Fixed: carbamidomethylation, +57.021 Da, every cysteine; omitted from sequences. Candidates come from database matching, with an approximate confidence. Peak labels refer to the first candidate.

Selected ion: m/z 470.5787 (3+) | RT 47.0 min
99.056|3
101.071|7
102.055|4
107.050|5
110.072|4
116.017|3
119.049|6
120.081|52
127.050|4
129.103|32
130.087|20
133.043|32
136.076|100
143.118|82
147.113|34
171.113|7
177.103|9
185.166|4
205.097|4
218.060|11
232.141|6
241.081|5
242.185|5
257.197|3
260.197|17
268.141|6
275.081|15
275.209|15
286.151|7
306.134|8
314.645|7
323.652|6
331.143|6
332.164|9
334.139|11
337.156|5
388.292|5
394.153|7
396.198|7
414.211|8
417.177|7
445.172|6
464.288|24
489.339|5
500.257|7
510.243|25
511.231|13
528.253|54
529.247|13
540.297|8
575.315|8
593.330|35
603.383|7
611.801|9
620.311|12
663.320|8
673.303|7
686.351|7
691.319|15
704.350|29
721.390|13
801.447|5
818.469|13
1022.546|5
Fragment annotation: 147.113: y1 +K, 275.209: y2 +K, 388.292: y3 +I, 489.339: y4 +T, 603.383: y5 +N, 818.469: y7 +NT, 540.297: y10++ +GGF, 620.311: y11++ +C, 171.113: b2 +GL, 331.143: b3 +C, 129.103: y1-H2O, 130.087: y1-NH3, 257.197: y2-H2O, 801.447: y7-NH3, 611.801: y11-NH3++, 143.118: a2, 275.081: int. CGG, 120.081: immonium F, 133.043: immonium C(cam)
Top hit: GLCGGFNTNTIKK (high)
Mods: only the fixed ones
Chemical formula: C60H100N18O19S
Calculated monoisotopic mass: 1408.7133 Da
Mass error: +0.7 ppm
Matched intensity: 39%
Bonds covered: 8 of 12
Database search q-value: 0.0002
Taxon: Helicobacter pylori
Order not fixed by the main ion series: G1-L2, G4-F6, N7-T8

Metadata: Conditions of this sample: organism: Helicobacter pylori. Proteins were proteolysed with trypsin.